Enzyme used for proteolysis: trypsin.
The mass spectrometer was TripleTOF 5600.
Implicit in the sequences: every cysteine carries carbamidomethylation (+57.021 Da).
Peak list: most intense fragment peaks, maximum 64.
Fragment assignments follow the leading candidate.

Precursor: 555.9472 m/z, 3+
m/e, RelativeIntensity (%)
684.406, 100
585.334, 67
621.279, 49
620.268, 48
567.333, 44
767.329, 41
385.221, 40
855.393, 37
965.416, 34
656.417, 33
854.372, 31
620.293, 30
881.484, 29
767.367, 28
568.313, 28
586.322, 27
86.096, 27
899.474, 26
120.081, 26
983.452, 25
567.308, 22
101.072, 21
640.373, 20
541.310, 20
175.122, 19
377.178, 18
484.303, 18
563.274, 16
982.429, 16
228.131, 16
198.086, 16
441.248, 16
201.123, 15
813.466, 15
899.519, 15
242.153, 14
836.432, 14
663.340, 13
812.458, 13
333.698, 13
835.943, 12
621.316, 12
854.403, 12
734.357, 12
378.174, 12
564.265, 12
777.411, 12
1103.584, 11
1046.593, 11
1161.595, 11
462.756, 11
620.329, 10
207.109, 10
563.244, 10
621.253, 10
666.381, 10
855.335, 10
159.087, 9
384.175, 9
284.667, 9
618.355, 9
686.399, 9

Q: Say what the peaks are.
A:
y1	175.122
y3	377.178
y5	620.268
y6²⁺	384.175
y7	854.372
y8	982.429
b3	385.221
b5	585.334
b6	684.406
b7	812.458
b10	1103.584
y8-NH3	965.416
b5-H2O	567.333
b5-NH3	568.313
b6-H2O	666.381
b6-H2O²⁺	333.698
b8-H2O	881.484
b8-H2O²⁺	441.248
internal VT	201.123
immonium L/I	86.096
immonium Q	101.072
immonium F	120.081

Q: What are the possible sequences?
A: RLDVTVQSFGWSDR
Conf.: firm, 99%

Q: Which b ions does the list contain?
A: b3, b5, b6, b7 and b10.

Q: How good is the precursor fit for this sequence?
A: Compared with the calculated m/z (555.9496), the error amounts to -4.4 ppm.

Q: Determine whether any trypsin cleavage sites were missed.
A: 1 altogether: after R1.

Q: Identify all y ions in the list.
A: y1, y3, y5, y6, y7 and y8.